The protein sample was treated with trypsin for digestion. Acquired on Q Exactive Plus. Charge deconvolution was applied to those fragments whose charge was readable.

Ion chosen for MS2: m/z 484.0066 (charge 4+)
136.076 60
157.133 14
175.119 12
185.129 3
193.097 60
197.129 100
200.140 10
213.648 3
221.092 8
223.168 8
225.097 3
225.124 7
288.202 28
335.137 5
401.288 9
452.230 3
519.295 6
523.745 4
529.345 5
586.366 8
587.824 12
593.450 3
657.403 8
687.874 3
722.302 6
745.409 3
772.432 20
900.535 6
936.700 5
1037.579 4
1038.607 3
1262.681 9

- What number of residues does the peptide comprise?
  18 residues.

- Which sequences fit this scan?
  1. (pyro)-QIGYNLSHHKDAGGAIIR (very high)

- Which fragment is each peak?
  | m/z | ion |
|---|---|
| 197.129 | a2 |
| 193.097 | int. GY-28 |
| 136.076 | immonium Y |
| 288.202 | y2 |
| 772.432 | y8 |
| 157.133 | int. AI-28 |
| 587.824 | y11(2+) |
| 175.119 | y1 |
| 401.288 | y3 |
| 657.403 | y7 |
| 586.366 | y6 |
| 221.092 | int. GY |
| 225.124 | b2 |
| 519.295 | y10(2+) |
| 900.535 | y9 |
| 529.345 | y5 |
| 335.137 | int. GYN |
| 1037.579 | y10 |
| 687.874 | y13(2+) |
| 185.129 | int. AI |
| 225.097 | int. SH |